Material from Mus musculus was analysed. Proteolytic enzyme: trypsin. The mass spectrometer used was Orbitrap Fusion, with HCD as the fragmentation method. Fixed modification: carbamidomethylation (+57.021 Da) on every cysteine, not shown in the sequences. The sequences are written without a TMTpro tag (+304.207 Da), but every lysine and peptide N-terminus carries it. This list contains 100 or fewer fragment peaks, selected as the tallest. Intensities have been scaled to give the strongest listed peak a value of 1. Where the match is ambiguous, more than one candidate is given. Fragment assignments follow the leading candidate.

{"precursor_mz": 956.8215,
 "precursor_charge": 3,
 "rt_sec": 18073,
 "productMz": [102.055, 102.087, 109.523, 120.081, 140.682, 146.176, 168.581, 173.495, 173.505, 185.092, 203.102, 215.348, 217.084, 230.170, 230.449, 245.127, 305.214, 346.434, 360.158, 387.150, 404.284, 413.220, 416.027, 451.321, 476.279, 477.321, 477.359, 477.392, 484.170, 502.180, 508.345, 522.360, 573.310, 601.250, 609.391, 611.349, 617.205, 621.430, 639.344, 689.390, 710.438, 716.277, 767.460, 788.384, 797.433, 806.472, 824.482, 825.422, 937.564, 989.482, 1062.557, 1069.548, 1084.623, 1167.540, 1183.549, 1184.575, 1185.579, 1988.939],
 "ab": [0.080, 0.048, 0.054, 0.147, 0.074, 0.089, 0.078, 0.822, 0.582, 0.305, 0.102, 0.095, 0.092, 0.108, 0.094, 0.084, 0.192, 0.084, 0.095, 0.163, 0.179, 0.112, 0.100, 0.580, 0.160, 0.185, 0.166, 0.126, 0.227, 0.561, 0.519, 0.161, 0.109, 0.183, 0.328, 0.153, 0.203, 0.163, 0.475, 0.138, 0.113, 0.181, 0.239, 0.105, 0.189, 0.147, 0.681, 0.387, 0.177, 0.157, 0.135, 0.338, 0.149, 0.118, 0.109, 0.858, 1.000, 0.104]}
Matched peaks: 451.321: y1 +K, 508.345: y2 +G, 609.391: y3 +T, 710.438: y4 +T, 767.460: y5 +G, 824.482: y6 +G, 937.564: y7 +I, 476.279: b2 +GN, 639.344: b3 +Y, 825.422: b4 +W, 1069.548: b6 +ML, 1184.575: b7 +D, 806.472: y6-H2O, 1167.540: b7-NH3, 611.349: a3, 797.433: a4, 185.092: internal PS, 203.102: internal TT, 360.158: internal MLD, 387.150: internal DPSS, 502.180: internal PSSDD, 601.250: internal PSSDDV, 120.081: imm(F), 305.214: whole tag, 1185.579: b7 isotope
Leading candidate: GNYWMLDPSSDDVFIGGTTGK (confidence 99%)
PTMs: only the fixed ones; Calculated monoisotopic mass: 2867.4297 Da; Bond coverage: 12 of 20; Neutral mass: 2867.443 Da; Order not shown by the fragments: G1-N2, M5-L6, P8-F14